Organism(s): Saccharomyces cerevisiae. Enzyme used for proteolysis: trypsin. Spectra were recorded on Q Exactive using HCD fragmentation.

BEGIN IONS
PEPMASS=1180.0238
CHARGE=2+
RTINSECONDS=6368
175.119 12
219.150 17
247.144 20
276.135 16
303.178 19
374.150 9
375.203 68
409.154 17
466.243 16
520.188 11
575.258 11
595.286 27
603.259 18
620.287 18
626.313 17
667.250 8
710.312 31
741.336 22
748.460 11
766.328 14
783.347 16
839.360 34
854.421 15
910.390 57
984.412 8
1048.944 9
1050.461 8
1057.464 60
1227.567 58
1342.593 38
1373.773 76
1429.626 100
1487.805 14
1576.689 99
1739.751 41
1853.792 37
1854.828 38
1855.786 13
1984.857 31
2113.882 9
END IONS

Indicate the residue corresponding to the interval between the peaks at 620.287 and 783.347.
The spacing comes out at 163.060. That corresponds to tyrosine (Y), residue mass 163.063.

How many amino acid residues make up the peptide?
Residue count: 19.

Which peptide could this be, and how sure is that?
* VFQMNYFSDGLFAEDEYQR: 0.99

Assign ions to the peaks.
y12+	1429.626
y13+	1576.689
b3+	375.203
y8+	1057.464
y10+	1227.567
y7+	910.390
y14+	1739.751
y11+	1342.593
y15+	1853.792
y6+	839.360
y5+	710.312
y16+	1984.857
y4+	595.286
b2+	247.144
y2+	303.178
b5+	620.287
b5-NH3+	603.259
a2+	219.150
int MNY	409.154
b6+	783.347
y3+	466.243
int FQ	276.135
b6-NH3+	766.328
y1+	175.119
int QMN	374.150
y16-NH3++	984.412